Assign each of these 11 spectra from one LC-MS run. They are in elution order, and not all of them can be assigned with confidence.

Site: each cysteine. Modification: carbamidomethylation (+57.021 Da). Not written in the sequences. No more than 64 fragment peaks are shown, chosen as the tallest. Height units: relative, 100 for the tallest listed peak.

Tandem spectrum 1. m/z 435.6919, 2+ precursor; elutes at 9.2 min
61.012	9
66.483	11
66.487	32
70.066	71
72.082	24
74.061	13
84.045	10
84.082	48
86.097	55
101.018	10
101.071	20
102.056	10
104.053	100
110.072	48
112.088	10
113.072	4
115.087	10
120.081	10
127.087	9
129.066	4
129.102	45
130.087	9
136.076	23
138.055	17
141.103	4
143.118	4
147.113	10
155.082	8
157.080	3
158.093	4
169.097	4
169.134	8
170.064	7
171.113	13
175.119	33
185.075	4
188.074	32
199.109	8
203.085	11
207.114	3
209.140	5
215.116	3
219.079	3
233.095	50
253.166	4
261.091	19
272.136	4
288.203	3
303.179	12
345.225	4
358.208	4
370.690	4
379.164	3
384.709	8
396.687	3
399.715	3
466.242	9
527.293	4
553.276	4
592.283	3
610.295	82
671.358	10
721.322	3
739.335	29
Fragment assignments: 175.119 = y1+, 303.179 = y3+, 466.242 = y4+, 553.276 = y5+, 610.295 = y6+, 739.335 = y7+, 261.091 = b2+, 158.093 = y1-NH3+, 215.116 = y2-NH3+, 592.283 = y6-H2O+, 721.322 = y7-H2O+, 233.095 = a2+, 379.164 = int. GSYA, 84.045 = imm E-H2O, 102.056 = imm E, 104.053 = imm M, 112.088 = imm R-NH3, 136.076 = imm Y
Proposed peptide: MEGSYAGR
Match confidence: 0.90
Next best: none
Calculated monoisotopic mass: 869.3702 Da
Share of listed intensity explained: 39%
Bond coverage: 6 of 7

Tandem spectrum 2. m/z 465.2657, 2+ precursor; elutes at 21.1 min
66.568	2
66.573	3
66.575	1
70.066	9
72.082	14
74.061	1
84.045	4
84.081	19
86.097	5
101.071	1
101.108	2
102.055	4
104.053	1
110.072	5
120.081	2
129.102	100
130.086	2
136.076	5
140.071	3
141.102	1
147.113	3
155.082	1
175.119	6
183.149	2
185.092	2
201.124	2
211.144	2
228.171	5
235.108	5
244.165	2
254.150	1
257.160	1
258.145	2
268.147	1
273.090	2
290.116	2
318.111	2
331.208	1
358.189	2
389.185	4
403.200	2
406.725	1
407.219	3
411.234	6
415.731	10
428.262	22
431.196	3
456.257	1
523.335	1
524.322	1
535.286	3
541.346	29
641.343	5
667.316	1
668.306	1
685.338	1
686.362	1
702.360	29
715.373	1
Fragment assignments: nothing assigned
Proposed peptide: unidentified

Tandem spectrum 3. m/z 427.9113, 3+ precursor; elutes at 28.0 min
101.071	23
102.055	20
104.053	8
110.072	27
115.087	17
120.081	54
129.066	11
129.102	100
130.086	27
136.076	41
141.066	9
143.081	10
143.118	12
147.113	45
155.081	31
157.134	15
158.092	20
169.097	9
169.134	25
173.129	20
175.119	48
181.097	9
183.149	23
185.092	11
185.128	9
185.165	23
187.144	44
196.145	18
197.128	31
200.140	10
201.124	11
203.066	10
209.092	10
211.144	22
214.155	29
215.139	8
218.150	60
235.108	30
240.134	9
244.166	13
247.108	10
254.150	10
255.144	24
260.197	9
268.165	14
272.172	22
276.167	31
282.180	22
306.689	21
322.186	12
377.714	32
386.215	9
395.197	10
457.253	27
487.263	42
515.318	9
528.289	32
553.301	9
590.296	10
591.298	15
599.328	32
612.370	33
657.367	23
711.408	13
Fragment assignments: 175.119 = y1+, 272.172 = y2+, 386.215 = y3+, 457.253 = y4+, 528.289 = y5+, 599.328 = y6+, 158.092 = y1-NH3+, 255.144 = y2-NH3+, 240.134 = b2-NH3+, 120.081 = b2-H2O++, 553.301 = b5-NH3+, 101.071 = a1+, 102.055 = imm E
Proposed peptide: QKLEALAAANPR
Match confidence: 0.85
Next best: none
Calculated monoisotopic mass: 1280.7201 Da
Share of listed intensity explained: 23%
Bond coverage: 6 of 11
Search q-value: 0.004
Protein: Tetratricopeptide repeat protein (MXAN_0021, Q1DGB9)

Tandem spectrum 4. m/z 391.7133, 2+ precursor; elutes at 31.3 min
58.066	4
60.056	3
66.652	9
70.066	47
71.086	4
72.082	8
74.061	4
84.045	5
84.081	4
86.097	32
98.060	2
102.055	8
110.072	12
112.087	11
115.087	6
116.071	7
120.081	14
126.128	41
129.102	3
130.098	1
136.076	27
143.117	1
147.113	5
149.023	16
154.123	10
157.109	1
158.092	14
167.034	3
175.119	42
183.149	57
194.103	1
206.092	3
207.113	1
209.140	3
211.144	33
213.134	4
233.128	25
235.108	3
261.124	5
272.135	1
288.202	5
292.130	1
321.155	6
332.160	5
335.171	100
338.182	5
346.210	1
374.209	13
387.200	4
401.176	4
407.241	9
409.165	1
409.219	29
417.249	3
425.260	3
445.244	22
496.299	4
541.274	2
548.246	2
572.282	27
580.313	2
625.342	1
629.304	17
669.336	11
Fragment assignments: nothing assigned
Proposed peptide: no confident match

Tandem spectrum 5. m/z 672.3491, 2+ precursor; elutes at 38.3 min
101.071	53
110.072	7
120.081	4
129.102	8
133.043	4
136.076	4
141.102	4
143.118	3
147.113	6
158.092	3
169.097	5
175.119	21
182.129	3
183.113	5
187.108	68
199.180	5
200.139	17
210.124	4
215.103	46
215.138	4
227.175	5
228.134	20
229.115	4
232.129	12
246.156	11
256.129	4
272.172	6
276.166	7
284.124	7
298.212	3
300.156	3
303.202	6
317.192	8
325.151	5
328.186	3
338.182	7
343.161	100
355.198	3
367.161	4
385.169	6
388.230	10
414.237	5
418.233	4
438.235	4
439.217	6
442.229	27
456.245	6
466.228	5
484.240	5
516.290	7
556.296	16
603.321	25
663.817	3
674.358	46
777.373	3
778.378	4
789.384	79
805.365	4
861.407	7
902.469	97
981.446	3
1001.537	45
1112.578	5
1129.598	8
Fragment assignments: 175.119 = y1+, 246.156 = y2+, 317.192 = y3+, 388.230 = y4+, 516.290 = y5+, 603.321 = y6+, 674.358 = y7+, 789.384 = y8+, 902.469 = y9+, 1001.537 = y10+, 1129.598 = y11+, 215.103 = b2+, 343.161 = b3+, 442.229 = b4+, 158.092 = y1-NH3+, 1112.578 = y11-NH3+, 556.296 = y11-H2O++, 325.151 = b3-H2O+, 187.108 = a2+, 414.237 = a4+, 200.139 = int. VQ-CO, 228.134 = int. VQ, 300.156 = int. LDA, 328.186 = int. VLD, 456.245 = int. QVLD, 101.071 = imm Q
Proposed peptide: DVQVLDASQAAAR
Match confidence: 0.90
Next best: none
Calculated monoisotopic mass: 1342.6841 Da
Share of listed intensity explained: 80%
Bond coverage: 11 of 12

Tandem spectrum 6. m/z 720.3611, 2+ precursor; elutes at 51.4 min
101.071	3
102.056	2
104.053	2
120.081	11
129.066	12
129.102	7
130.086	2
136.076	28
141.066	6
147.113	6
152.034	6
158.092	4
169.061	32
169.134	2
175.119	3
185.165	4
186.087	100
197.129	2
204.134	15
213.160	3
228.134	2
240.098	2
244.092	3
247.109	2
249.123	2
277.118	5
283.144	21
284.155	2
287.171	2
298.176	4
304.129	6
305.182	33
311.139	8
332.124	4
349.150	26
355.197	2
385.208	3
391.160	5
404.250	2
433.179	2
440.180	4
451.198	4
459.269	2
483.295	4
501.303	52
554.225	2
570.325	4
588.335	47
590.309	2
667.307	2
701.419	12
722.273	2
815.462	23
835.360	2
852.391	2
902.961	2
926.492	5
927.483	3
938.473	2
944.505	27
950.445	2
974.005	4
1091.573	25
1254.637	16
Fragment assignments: 147.113 = y1+, 204.134 = y2+, 305.182 = y3+, 404.250 = y4+, 501.303 = y5+, 588.335 = y6+, 701.419 = y7+, 815.462 = y8+, 944.505 = y9+, 1091.573 = y10+, 1254.637 = y11+, 186.087 = b2+, 349.150 = b3+, 852.391 = b7+, 129.102 = y1-H2O+, 130.086 = y1-NH3+, 287.171 = y3-H2O+, 483.295 = y5-H2O+, 570.325 = y6-H2O+, 926.492 = y9-H2O+, 927.483 = y9-NH3+, 169.061 = b2-NH3+, 332.124 = b3-NH3+, 722.273 = b6-NH3+, 835.360 = b7-NH3+, 158.092 = a2+, 169.134 = int. PV-CO, 197.129 = int. PV, 228.134 = int. NI, 244.092 = int. EN, 249.123 = int. FE-CO, 277.118 = int. FE, 283.144 = int. YF-CO, 298.176 = int. ISP, 311.139 = int. YF, 355.197 = int. PVTG, 385.208 = int. SPVT, 391.160 = int. FEN, 440.180 = int. YFE, 554.225 = int. YFEN, 101.071 = imm Q, 102.056 = imm E, 120.081 = imm F, 136.076 = imm Y
Proposed peptide: GQYFENISPVTGK
Match confidence: 0.90
Next best: none
Calculated monoisotopic mass: 1438.7092 Da
Share of listed intensity explained: 89%
Bond coverage: 11 of 12

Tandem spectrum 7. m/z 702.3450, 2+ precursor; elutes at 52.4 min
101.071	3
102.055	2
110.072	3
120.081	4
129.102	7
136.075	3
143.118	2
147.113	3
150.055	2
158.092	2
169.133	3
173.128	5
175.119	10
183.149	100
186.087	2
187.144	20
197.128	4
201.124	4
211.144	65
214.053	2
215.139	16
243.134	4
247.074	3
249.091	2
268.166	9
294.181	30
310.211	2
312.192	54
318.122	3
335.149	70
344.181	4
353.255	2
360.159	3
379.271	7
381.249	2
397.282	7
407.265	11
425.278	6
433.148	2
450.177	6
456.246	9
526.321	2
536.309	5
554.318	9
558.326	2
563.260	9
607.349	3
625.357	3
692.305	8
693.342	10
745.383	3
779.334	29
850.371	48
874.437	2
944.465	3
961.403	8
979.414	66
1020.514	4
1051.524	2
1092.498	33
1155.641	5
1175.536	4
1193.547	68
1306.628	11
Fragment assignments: 175.119 = y1+, 335.149 = y2+, 450.177 = y3+, 563.260 = y4+, 692.305 = y5+, 779.334 = y6+, 850.371 = y7+, 979.414 = y8+, 1092.498 = y9+, 1193.547 = y10+, 1306.628 = y11+, 211.144 = b2+, 312.192 = b3+, 425.278 = b4+, 554.318 = b5+, 625.357 = b6+, 158.092 = y1-NH3+, 318.122 = y2-NH3+, 433.148 = y3-NH3+, 961.403 = y8-H2O+, 1175.536 = y10-H2O+, 294.181 = b3-H2O+, 407.265 = b4-H2O+, 536.309 = b5-H2O+, 607.349 = b6-H2O+, 1051.524 = b10-H2O+, 183.149 = a2+, 397.282 = a4+, 526.321 = a5+, 693.342 = prec-H2O++, 187.144 = int. LT-CO, 197.128 = int. LT-H2O, 215.139 = int. LT, 243.134 = int. IE, 344.181 = int. TIE, 102.055 = imm E
Proposed peptide: PLTIEASELDCR
Match confidence: 0.90
Next best: none
Calculated monoisotopic mass: 1402.6762 Da
Share of listed intensity explained: 88%
Bond coverage: 11 of 11

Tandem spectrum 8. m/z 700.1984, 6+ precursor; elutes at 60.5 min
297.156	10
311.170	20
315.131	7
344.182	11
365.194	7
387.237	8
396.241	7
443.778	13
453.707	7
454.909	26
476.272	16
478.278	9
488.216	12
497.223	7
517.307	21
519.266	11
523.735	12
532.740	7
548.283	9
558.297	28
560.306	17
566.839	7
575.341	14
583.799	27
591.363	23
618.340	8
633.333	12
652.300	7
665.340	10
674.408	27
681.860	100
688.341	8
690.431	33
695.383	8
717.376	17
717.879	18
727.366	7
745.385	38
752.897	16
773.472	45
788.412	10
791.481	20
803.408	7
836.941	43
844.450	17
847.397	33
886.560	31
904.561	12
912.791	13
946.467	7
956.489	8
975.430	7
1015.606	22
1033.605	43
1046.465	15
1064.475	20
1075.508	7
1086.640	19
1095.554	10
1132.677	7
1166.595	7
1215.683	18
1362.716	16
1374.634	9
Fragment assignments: nothing assigned
Proposed peptide: no reliable match

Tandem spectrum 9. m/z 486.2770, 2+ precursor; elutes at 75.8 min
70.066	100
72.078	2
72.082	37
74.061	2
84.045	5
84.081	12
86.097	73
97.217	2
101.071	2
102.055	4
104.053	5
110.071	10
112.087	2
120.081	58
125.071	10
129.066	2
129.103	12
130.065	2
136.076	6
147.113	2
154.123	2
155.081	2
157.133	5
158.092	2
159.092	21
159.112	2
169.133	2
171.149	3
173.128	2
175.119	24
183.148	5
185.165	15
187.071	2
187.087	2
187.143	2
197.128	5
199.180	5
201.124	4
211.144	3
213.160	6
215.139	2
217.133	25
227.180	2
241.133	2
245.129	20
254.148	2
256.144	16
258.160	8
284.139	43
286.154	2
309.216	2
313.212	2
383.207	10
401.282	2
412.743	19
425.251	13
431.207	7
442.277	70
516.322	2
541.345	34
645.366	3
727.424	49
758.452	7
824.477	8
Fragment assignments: 175.119 = y1+, 442.277 = y4+, 541.345 = y5+, 727.424 = y6+, 824.477 = y7+, 412.743 = y7++, 245.129 = b2+, 431.207 = b3+, 158.092 = y1-NH3+, 425.251 = y4-NH3+, 217.133 = a2+, 155.081 = int. PG, 169.133 = int. VP-CO, 197.128 = int. VP, 254.148 = int. VPG, 256.144 = int. PW-CO, 258.160 = int. WV-CO, 284.139 = int. PW, 286.154 = int. WV, 383.207 = int. PWV, 70.066 = imm P, 72.082 = imm V, 86.097 = imm L/I, 112.087 = imm R-NH3, 120.081 = imm F, 159.092 = imm W
Proposed peptide: FPWVPGIR
Match confidence: 0.75
Next best: none

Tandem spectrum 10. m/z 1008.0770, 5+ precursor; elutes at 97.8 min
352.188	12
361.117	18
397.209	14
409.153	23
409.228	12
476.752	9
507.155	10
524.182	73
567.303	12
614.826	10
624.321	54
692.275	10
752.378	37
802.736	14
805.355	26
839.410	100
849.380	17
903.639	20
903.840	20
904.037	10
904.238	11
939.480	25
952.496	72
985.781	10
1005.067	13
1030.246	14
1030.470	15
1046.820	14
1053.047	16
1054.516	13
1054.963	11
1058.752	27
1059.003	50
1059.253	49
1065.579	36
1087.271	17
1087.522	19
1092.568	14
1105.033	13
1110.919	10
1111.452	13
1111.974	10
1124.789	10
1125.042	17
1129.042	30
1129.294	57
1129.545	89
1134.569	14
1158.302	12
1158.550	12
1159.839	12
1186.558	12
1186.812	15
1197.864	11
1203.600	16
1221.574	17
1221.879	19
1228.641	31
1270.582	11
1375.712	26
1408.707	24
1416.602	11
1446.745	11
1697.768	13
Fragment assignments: nothing assigned
Proposed peptide: none found

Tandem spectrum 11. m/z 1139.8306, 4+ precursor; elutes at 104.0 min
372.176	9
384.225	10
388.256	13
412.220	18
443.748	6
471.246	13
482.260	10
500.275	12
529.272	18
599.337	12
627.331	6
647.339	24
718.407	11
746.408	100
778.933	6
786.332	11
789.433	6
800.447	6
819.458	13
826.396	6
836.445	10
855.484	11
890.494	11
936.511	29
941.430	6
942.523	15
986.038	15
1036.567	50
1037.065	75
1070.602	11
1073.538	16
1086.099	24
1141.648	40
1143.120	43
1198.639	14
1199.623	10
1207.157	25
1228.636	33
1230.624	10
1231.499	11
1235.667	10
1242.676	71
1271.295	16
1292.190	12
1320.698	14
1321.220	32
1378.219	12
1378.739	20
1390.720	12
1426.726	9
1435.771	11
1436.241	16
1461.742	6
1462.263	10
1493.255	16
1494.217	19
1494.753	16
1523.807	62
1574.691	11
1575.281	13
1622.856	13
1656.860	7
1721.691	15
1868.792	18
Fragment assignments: 388.256 = y4+, 1073.538 = y10+, 778.933 = y14++, 836.445 = y15++, 936.511 = y17++, 986.038 = y18++, 1036.567 = y19++, 1086.099 = y20++, 1143.120 = y21++, 1207.157 = y22++, 1242.676 = y23++, 1292.190 = y24++, 1320.698 = y25++, 1378.219 = y26++, 1493.255 = y28++, 647.339 = b5+, 746.408 = b6+, 942.523 = b8+, 500.275 = y5-NH3+, 1198.639 = y22-NH3++, 1426.726 = y27-H2O++, 1228.636 = b11-NH3+, 1390.720 = b12-H2O+, 718.407 = a6+, 372.176 = int. EEI, 471.246 = int. EEIV, 1037.065 = y19++ M+1
Proposed peptide: FKEEIVPVTTTYYDDDGVAQNVTVTVDTILRPETTQEGLAK
Match confidence: 0.90
Next best: none
Calculated monoisotopic mass: 4555.2857 Da
Share of listed intensity explained: 57%
Bond coverage: 18 of 40

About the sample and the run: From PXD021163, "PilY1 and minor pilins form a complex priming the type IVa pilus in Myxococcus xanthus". Sample source (organism): Myxococcus xanthus DK 1622. Recorded for this sample: strain: DK1622 derivative. The protease used was trypsin. Run on Q Exactive.